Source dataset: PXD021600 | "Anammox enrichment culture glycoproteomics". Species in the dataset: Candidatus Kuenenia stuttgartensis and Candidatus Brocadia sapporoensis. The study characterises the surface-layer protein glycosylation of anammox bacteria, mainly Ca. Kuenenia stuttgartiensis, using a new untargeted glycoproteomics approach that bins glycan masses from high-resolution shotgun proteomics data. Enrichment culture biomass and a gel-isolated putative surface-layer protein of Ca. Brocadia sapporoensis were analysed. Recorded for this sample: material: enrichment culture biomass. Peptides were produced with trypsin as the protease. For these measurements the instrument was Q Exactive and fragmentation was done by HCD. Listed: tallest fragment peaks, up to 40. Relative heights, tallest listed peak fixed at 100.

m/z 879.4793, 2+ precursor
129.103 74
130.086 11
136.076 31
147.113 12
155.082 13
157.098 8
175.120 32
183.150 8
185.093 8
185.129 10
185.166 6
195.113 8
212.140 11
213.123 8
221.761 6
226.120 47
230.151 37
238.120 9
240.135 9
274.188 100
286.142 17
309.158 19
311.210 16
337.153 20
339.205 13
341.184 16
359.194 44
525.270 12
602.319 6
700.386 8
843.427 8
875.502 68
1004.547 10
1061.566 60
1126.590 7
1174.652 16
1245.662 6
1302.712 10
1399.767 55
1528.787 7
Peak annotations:
* 175.120 = y1 +R
* 274.188 = y2 +V
* 875.502 = y7
* 1004.547 = y8 +E
* 1061.566 = y9 +G
* 1174.652 = y10 +I
* 1302.712 = y12 +GA
* 1399.767 = y13 +P
* 700.386 = y13 2+
* 230.151 = b2 +TK
* 359.194 = b3 +E
* 212.140 = b2-H2O
* 213.123 = b2-NH3
* 341.184 = b3-H2O
* 155.082 = internal PG
* 185.129 = internal AI
* 226.120 = internal PGA
* 339.205 = internal PGAI
* 525.270 = internal PGAIGE
* 602.319 = internal PLYLD
* 136.076 = imm. Y
Sequence: TKEPGAIGEPLYLDVR
Posterior probability: 99%
Calculated mass: 1756.9359 Da | Intensity explained: 70% | Cleavages seen: 9 of 15 | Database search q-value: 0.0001 | Neutral mass: 1756.944 Da | Residues whose order the peaks leave open: T1-K2, G5-A6, P10-D14